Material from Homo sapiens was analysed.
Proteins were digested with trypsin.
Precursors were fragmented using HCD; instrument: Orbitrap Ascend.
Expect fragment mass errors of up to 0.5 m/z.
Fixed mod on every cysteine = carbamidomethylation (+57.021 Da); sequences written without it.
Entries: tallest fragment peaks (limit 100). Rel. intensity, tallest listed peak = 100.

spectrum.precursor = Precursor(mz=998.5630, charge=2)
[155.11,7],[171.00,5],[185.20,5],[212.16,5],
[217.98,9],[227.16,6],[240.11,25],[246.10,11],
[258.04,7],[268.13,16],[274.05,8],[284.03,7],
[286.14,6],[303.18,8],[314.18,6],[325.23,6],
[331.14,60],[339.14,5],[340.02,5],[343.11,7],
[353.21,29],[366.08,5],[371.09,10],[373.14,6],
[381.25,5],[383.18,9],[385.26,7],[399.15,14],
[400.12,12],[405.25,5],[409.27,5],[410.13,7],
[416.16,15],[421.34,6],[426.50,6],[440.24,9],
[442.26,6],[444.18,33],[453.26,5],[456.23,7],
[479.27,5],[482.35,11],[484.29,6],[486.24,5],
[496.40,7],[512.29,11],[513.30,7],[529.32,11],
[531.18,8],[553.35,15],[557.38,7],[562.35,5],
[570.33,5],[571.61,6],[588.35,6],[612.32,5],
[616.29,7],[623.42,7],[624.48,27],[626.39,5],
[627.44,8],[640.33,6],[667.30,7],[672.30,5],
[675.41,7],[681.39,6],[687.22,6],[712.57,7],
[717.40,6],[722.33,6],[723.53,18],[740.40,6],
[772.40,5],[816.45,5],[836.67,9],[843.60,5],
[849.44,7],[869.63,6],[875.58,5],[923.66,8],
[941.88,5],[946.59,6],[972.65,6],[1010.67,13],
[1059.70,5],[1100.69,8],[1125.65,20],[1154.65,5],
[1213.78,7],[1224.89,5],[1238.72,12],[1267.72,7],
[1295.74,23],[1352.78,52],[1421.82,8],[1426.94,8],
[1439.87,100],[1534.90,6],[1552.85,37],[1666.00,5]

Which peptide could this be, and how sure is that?
IGCLLSGGLDSSLVAATLLK[Label:13C(6)15N(2)]
Match probability: 0.99

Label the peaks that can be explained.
[(155.11, "y1"), (171.00, "b2"), (268.13, "y2"), (303.18, "a3"), (331.14, "b3"), (381.25, "y3"), (416.16, "a4"), (444.18, "b4"), (482.35, "y4"), (529.32, "a5"), (553.35, "y5"), (557.38, "b5"), (616.29, "a6"), (624.48, "y6"), (626.39, "b6-18"), (723.53, "y7"), (740.40, "b8-18"), (836.67, "y8"), (923.66, "y9"), (1010.67, "y10"), (1125.65, "y11"), (1238.72, "y12"), (1295.74, "y13"), (1352.78, "y14"), (1421.82, "y15-18"), (1439.87, "y15"), (1534.90, "y16-18"), (1552.85, "y16"), (1666.00, "y17")]

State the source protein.
Asparagine synthetase [glutamine-hydrolyzing] (ASNS, P08243), residues 253 to 272.